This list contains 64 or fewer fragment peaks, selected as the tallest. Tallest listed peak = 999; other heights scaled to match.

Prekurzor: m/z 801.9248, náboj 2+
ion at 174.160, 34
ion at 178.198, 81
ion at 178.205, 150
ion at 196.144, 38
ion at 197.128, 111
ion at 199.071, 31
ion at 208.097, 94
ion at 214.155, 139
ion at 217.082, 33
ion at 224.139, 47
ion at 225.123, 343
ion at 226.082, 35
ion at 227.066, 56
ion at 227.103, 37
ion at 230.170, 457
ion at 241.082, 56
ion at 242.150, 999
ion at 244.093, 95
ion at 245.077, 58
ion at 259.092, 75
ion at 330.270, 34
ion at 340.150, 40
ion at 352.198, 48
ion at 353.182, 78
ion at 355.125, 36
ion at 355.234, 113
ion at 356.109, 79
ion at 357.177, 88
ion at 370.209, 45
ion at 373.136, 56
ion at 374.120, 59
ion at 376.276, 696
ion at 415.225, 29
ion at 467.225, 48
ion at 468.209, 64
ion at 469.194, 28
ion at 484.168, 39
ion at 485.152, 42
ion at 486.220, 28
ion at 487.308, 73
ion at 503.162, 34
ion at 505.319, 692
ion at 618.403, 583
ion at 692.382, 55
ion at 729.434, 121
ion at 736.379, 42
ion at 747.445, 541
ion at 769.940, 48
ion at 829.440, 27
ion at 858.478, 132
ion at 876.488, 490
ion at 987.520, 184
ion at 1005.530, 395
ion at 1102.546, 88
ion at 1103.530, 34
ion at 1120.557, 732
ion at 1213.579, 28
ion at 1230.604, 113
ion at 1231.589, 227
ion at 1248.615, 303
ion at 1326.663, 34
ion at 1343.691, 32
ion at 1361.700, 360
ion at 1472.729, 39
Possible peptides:
1. IQLQDEEELEK[TMT6plex]	99%
Calculated mass: 1601.8351 Da; Precursor error: -0.0 ppm; Intensity explained: 88%; Backbone bonds with an ion: 9 of 10; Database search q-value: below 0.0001; Precursor neutral mass: 1601.835 Da; Residues whose order the peaks leave open: I1-Q2
Ion assignments: 214.155 = a2 | 217.082 = DE-CO internal | 224.139 = b2-H2O | 225.123 = b2-NH3 | 227.066 = DE-H2O internal | 230.170 = cleaved tag | 241.082 = EE-H2O internal | 242.150 = b2 | 244.093 = QD internal | 245.077 = DE internal | 259.092 = EE internal | 355.125 = QDE-H2O internal | 355.234 = b3 | 356.109 = DEE-H2O internal | 357.177 = LQD internal | 370.209 = QLQ internal | 373.136 = QDE internal | 374.120 = DEE internal | 376.276 = y1 | 486.220 = LQDE internal | 487.308 = y2-H2O | 503.162 = DEEE internal | 505.319 = y2 | 618.403 = y3 | 729.434 = y4-H2O | 736.379 = y10-H2O²⁺ | 747.445 = y4 | 858.478 = y5-H2O | 876.488 = y5 | 987.520 = y6-H2O | 1005.530 = y6 | 1102.546 = y7-H2O | 1103.530 = y7-NH3 | 1120.557 = y7 | 1230.604 = y8-H2O | 1231.589 = y8-NH3 | 1248.615 = y8 | 1343.691 = y9-H2O | 1361.700 = y9 | 1472.729 = y10-NH3

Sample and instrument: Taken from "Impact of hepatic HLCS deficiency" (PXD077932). Sample species: Mus musculus. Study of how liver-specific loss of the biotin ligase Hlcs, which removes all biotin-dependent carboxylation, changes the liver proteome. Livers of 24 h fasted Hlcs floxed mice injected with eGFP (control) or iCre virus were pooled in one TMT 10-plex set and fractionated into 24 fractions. The digesting enzyme was trypsin. Mass spectrometer Orbitrap Fusion Lumos, fragmentation HCD.